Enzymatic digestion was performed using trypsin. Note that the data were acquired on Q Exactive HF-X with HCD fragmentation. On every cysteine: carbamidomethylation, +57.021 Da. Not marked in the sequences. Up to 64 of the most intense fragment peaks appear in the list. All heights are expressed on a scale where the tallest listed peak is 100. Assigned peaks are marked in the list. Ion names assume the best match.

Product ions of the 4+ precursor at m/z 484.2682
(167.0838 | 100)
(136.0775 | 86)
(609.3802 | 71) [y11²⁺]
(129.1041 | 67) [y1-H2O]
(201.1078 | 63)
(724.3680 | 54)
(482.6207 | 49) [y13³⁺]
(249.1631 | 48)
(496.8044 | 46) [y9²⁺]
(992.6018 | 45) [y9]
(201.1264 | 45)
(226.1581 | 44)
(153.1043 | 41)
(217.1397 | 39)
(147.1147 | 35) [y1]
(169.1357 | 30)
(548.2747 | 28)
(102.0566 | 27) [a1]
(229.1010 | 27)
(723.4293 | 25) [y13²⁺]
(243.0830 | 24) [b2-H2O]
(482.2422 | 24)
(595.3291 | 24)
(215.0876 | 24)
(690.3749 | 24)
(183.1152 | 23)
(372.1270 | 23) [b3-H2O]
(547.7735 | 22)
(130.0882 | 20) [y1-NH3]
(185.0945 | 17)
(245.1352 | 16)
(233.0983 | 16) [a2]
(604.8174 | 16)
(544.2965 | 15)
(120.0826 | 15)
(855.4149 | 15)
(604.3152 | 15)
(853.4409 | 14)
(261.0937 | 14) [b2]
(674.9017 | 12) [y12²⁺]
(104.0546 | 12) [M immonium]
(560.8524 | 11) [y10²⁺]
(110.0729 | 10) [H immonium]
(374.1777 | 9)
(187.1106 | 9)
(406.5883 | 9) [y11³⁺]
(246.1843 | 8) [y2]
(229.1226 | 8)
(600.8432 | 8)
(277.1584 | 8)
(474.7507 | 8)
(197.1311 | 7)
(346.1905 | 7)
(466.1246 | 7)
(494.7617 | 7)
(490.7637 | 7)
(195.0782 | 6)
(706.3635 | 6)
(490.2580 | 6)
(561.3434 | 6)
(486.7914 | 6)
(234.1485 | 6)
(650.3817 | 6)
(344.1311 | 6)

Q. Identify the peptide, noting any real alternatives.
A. EMEVPMPKPTAHQVIVK
Confidence: near certain, 99%
Probably co-isolated: LMEIGSYR (2+, m/z 484.75): b2 245.1352, b3 374.1777, y4 482.2422, y5 595.3291, y6 724.3680, y7 855.4149